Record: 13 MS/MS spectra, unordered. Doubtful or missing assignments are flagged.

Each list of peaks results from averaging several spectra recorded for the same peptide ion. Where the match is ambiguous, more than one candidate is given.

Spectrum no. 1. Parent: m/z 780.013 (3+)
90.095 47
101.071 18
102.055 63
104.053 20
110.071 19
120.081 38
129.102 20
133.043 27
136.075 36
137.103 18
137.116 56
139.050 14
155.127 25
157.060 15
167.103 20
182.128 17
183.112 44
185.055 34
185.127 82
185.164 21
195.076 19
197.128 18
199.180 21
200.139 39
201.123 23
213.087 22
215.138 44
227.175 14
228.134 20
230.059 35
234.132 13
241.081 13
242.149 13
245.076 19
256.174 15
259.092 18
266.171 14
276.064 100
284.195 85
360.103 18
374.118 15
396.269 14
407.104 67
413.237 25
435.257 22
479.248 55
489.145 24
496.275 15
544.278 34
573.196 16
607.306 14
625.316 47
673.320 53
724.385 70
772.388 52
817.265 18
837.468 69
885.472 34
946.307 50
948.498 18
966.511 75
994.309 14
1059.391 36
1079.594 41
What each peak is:
b2 276.064
b3 407.104
b8 994.309
y9-H2O^2 607.306
a1 133.043
imm E 102.055
imm M 104.053
Best match: C(+57.02)DMVDDEELLELVEM(+57.02)EVR(+57.02) - 45%

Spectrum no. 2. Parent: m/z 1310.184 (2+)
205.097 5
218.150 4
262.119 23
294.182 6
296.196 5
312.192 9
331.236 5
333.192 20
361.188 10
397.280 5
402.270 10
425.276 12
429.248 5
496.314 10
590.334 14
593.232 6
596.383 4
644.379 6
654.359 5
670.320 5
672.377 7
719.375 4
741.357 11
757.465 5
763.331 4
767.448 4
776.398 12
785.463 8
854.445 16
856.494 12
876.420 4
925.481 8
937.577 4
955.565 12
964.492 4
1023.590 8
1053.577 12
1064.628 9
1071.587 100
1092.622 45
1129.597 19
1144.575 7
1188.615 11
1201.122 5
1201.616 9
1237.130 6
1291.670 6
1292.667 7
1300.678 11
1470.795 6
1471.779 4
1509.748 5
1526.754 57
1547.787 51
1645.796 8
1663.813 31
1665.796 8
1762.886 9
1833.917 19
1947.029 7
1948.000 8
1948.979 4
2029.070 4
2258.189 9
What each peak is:
y2 218.150
y3 331.236
y4 402.270
y6 590.334
y7 719.375
y8 776.398
y18 1948.000
b2 205.097
b3 262.119
b4 361.188
b7 672.377
b8 785.463
b9 856.494
b10 955.565
b11 1092.622
b15 1547.787
b23^2 1201.616
b24^2 1237.130
y14-H2O 1509.748
b7-H2O 654.359
b8-H2O 767.448
a4 333.192
a7 644.379
a8 757.465
a11 1064.628
internal-PTL-H2O 294.182
internal-PTL 312.192
internal-LIAV 397.280
internal-PTLI 425.276
internal-PTLIA 496.314
y18 M+1 1948.979
Best match: GFGVPTLIAVHPENDPK(+71.04)GEGMAIAK - 99%
Calculated monoisotopic mass: 2618.3527 Da; Bonds covered: 16 of 24; Protein: Ketol-acid reductoisomerase (NADP(+)) (ilvC, P05793)

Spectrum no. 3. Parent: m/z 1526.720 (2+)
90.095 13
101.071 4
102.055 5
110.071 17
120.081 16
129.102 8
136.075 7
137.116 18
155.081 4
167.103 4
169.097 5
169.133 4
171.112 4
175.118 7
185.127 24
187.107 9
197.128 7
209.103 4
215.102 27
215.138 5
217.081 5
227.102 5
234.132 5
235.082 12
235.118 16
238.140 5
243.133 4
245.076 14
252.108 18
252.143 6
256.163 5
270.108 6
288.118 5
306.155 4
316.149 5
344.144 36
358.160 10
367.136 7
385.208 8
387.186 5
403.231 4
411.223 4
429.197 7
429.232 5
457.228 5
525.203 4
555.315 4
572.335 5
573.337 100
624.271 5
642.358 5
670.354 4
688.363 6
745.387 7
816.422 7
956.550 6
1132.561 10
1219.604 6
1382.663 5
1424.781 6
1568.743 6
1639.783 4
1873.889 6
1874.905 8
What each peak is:
b2 215.102
b3 344.144
b4 457.228
a2 187.107
a3 316.149
a4 429.232
internal-ATD-H2O 270.108
internal-ATD 288.118
internal-PHA 306.155
internal-DEI 358.160
internal-ATDV 387.186
internal-DEIA 429.197
imm Q 101.071
imm E 102.055
imm H 110.071
imm F 120.081
imm Y 136.075
Best match: VDEIATDVDK(+0.98)TPHAWYFQQAGN(+0.98)GIFAR(+0.98) - 35% / VDEIATDVDK(+0.98)TPHAWYFQ(+0.98)QAGNGIFAR(+0.98) - 10% / VDEIATDVDK(+0.98)TPHAWYFQQ(+0.98)AGNGIFAR(+0.98) - 10%
The doubt is over which residue is modified.

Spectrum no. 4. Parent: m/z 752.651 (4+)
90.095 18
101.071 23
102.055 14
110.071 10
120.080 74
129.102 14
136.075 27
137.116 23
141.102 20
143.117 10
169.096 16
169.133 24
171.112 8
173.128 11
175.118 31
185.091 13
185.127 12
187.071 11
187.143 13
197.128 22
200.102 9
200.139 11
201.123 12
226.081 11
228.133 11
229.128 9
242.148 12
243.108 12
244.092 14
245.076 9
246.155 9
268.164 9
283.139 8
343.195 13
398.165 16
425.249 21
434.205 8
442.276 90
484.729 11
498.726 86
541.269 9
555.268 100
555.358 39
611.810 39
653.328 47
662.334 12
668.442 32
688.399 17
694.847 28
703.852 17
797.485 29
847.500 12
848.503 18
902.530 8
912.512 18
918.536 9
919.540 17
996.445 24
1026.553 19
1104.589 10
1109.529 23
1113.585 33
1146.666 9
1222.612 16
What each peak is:
y1 175.118
y2 246.155
y4 442.276
y5 555.358
y6 668.442
y7 797.485
y8 912.512
y9 1026.553
y10 1113.585
b3 243.108
y2-NH3 229.128
y4-NH3 425.249
b3-NH3 226.081
a2 101.071
internal-PVA 268.164
internal-TLQ 343.195
imm E 102.055
Best match: AGNDANR(+42.05)QELLTTLQNLSNDELLPVAR - 90%
Calculated monoisotopic mass: 3006.5734 Da; Bonds covered: 10 of 26; Protein: Phosphoenolpyruvate carboxylase (ppc, P00864)

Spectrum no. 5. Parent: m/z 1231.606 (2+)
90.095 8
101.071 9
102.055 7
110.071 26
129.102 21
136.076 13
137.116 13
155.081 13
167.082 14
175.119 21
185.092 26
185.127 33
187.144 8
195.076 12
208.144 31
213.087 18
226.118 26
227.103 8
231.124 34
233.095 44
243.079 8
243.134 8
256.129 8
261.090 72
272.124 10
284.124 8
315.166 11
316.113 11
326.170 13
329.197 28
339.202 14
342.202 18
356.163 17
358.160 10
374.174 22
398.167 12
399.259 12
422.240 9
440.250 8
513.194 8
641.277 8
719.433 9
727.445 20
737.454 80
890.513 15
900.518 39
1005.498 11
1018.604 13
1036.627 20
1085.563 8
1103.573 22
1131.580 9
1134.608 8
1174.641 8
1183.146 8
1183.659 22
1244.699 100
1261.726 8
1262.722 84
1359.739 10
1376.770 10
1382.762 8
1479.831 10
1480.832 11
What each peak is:
y9 1261.726
b2 261.090
b3 374.174
y9-NH3 1244.699
b2-H2O 243.079
b3-H2O 356.163
a1 102.055
a2 233.095
internal-PQL 339.202
internal-LLD 342.202
internal-PQLT 440.250
imm Q 101.071
imm Y 136.076
Best match: EMLLDAM(+57.02)ENPEK(+57.02)YPQLTIR(+57.02) - 30% / EMLLD(+57.02)AM(+57.02)ENPEKYPQLTIR(+57.02) - 10% / EMLLDAM(+57.02)ENPE(+57.02)KYPQLTIR(+57.02) - 5% / EMLLD(+57.02)AMENPEK(+57.02)YPQLTIR(+57.02) - 5%
The doubt is over which residue is modified.

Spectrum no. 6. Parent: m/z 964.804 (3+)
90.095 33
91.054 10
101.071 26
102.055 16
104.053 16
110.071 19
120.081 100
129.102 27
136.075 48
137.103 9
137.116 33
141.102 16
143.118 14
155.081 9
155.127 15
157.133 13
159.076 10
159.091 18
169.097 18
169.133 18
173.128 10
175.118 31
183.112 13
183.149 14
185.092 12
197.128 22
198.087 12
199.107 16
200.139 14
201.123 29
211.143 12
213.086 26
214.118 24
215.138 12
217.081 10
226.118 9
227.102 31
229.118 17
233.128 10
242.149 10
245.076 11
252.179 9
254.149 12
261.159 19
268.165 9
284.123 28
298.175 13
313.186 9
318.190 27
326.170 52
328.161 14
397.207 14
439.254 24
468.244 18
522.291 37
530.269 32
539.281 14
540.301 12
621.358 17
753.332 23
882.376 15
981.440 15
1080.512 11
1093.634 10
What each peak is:
y1 155.127
y2 318.190
y4 530.269
b2 214.118
b3 328.161
y1-H2O 137.116
imm Q 101.071
imm E 102.055
imm M 104.053
imm F 120.081
imm Y 136.075
Best match: VNNIGEIAAAGADMFVAGSAIFDQPDYK(+8.01) - 60%

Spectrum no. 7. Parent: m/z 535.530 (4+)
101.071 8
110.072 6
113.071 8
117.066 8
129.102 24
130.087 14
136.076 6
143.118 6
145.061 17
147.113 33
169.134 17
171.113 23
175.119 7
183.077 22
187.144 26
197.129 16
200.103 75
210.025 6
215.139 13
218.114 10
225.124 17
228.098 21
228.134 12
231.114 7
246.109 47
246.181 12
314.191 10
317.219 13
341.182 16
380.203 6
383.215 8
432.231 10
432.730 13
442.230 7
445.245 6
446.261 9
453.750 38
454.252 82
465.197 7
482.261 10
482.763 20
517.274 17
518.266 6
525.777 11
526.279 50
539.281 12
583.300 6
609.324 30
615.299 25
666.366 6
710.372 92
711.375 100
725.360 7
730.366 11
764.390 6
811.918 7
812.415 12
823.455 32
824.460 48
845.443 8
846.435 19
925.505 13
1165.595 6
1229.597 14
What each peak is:
y1 175.119
y3 383.215
y6 730.366
y11 1229.597
y11^2 615.299
b2 200.103
y6-CH4SO 666.366
y7-NH3 812.415
y11-CH4SO 1165.595
y11-CH4SO^2 583.300
b2-NH3 183.077
imm Q 101.071
imm H 110.072
Best match: AQVAQIAGK(+43.01)PSSEVSM(+15.99)IHAR - 90%
Calculated monoisotopic mass: 2138.0902 Da; Bonds covered: 5 of 19; Protein: Osmotically-inducible putative lipoprotein OsmE (osmE, P0ADB1)

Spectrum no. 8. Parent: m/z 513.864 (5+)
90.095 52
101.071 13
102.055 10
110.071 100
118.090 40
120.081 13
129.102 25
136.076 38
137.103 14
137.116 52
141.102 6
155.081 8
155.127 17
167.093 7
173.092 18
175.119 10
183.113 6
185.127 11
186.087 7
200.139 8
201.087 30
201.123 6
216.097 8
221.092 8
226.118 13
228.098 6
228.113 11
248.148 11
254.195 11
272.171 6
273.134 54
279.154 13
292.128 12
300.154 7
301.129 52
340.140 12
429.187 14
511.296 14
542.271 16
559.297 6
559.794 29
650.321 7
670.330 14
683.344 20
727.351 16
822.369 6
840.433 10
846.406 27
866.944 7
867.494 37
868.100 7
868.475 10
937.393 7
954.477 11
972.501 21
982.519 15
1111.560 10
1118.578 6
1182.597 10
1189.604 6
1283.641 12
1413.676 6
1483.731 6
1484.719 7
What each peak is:
y1 155.127
y2 254.195
y4 511.296
y6 683.344
y7 846.406
b2 301.129
b4 429.187
b5 542.271
b6 670.330
b7 727.351
b8 840.433
b9 954.477
y1-H2O 137.116
b3-H2O 340.140
a2 273.134
internal-TA-H2O 155.081
internal-TA 173.092
internal-AL 185.127
internal-QG 186.087
internal-AE 201.087
internal-YG 221.092
internal-YGA 292.128
imm Q 101.071
imm E 102.055
imm H 110.071
imm Y 136.076
Best match: HYGALQGLNK(+8.01)AETAEKYGDEQVK(+8.01) - 99%
Calculated monoisotopic mass: 2564.2842 Da; Bonds covered: 12 of 22; Protein: 2,3-bisphosphoglycerate-dependent phosphoglycerate mutase (gpmA, P62707)

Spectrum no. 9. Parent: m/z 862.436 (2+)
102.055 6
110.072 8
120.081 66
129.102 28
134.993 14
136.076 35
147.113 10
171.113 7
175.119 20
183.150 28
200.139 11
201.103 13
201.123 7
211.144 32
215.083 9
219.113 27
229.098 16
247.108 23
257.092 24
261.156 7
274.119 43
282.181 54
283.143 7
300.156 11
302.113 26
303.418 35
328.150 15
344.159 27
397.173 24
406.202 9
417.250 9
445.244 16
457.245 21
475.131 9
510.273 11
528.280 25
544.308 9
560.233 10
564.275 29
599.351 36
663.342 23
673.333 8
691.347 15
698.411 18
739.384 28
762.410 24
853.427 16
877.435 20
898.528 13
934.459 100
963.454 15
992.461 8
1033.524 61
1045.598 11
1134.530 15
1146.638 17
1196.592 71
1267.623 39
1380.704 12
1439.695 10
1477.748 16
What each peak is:
y1 175.119
y4 406.202
y6 564.275
y7 663.342
y8 762.410
y9 877.435
y10 934.459
y11 1033.524
y12 1196.592
y13 1267.623
y14 1380.704
y15 1477.748
y15^2 739.384
b2 247.108
b3 344.159
b4 457.245
b5 528.280
b6 691.347
b2-H2O 229.098
b5-H2O 510.273
b6-H2O 673.333
a2 219.113
prec-H2O^2 853.427
internal-PL-CO 183.150
internal-PL 211.144
internal-PLA 282.181
internal-PLAY 445.244
internal-PLAYV 544.308
imm F 120.081
imm Y 136.076
Best match: (+42.01)-GFPLAYVGDVVGTGSSR - 99%
Calculated monoisotopic mass: 1722.8577 Da; Bonds covered: 12 of 16; Protein: Aconitate hydratase B (acnB, P36683)

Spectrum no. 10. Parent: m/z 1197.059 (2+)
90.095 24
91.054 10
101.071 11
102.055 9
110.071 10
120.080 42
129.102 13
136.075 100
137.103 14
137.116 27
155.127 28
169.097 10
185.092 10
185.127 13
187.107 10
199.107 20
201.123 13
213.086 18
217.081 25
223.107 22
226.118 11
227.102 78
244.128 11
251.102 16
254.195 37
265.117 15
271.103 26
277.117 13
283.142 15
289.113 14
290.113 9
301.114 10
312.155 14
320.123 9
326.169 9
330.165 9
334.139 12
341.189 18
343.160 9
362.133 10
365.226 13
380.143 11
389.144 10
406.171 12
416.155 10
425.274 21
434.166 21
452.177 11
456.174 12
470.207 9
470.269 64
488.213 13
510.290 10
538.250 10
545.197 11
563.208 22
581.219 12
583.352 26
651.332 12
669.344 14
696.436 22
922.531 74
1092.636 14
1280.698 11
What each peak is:
b2 187.107
b3 244.128
b2-H2O 169.097
b3-H2O 226.118
b4-H2O 283.142
imm E 102.055
imm F 120.080
imm Y 136.075
Best match: VSGGSYEYF(+0.98)EGMGLPELISEVK(+0.98) - 60%

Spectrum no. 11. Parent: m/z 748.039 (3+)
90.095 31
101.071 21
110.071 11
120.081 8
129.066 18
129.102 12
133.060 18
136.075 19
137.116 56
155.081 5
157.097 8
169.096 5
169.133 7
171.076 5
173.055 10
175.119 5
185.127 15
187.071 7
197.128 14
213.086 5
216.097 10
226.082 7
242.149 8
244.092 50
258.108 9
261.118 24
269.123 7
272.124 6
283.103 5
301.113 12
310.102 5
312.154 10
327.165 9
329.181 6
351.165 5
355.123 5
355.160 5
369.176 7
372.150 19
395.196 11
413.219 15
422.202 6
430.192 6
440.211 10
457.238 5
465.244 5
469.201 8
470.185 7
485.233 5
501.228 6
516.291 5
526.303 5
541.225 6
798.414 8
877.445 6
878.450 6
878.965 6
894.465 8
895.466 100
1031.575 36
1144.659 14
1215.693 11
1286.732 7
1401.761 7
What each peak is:
y1 175.119
y4 516.291
y7^2 395.196
b2 129.066
b3 244.092
b4 372.150
b5 485.233
b3-H2O 226.082
b4-NH3 355.123
a2 101.071
a3 216.097
a5 457.238
Best match: AGDQIQ(+0.98)SGVDAAIK(+0.98)PGN(+0.98)TLPMR - 85%
Calculated monoisotopic mass: 2241.0947 Da; Bonds covered: 7 of 21; Protein: Large ribosomal subunit protein uL2 (rplB, P60422)

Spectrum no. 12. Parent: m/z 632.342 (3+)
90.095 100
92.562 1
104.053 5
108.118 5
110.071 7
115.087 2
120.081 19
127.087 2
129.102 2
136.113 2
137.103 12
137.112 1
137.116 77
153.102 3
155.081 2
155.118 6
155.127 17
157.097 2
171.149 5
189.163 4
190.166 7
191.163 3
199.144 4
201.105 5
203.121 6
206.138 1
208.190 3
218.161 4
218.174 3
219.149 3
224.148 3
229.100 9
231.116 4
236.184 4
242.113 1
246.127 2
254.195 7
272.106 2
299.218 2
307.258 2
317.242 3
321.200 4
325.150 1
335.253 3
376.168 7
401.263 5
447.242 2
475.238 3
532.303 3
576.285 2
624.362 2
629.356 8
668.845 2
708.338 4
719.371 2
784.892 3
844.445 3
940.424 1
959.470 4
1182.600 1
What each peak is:
y1 155.127
y2 254.195
y3 401.263
y4 532.303
y5 629.356
y7 844.445
y8 959.470
b2 236.184
b3 335.253
b6 624.362
y1-H2O 137.116
b2-H2O 218.174
b3-H2O 317.242
a2 208.190
a3 307.258
internal-GPS 242.113
internal-PMF 376.168
internal-PMFV 475.238
imm M 104.053
imm F 120.081
Best match: K(+8.01)VVMTGPSKDNTPMFVK(+8.01) - 99%
Calculated monoisotopic mass: 1894.0027 Da; Bonds covered: 10 of 16; Protein: Glyceraldehyde-3-phosphate dehydrogenase A (gapA, P0A9B2)

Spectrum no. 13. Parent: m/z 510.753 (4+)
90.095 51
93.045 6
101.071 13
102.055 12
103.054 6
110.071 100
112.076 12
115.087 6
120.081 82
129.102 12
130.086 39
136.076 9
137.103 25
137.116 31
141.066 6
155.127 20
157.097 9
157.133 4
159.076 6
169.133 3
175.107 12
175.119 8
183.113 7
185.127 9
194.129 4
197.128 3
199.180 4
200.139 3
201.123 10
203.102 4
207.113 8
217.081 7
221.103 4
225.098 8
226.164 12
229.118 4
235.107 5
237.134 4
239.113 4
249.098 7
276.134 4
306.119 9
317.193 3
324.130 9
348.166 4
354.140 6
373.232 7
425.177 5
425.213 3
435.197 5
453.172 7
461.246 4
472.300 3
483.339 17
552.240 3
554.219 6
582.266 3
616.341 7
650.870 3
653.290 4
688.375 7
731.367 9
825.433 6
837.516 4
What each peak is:
y1 155.127
y2 226.164
y3 373.232
y4 472.300
y6 688.375
y7 825.433
b2 203.102
y1-H2O 137.116
a2 175.107
internal-GEH-H2O 306.119
internal-GEH 324.130
internal-HSE 354.140
internal-TGEH 425.177
internal-GEHE 453.172
imm Q 101.071
imm E 102.055
imm H 110.071
imm F 120.081
Best match: TTGEHEVSFQVHSEVFAK(+8.01) - 90%
Calculated monoisotopic mass: 2038.9840 Da; Bonds covered: 7 of 17; Protein: Large ribosomal subunit protein bL9 (rplI, P0A7R1)

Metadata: Sample from Escherichia coli. Ions fragmented via HCD.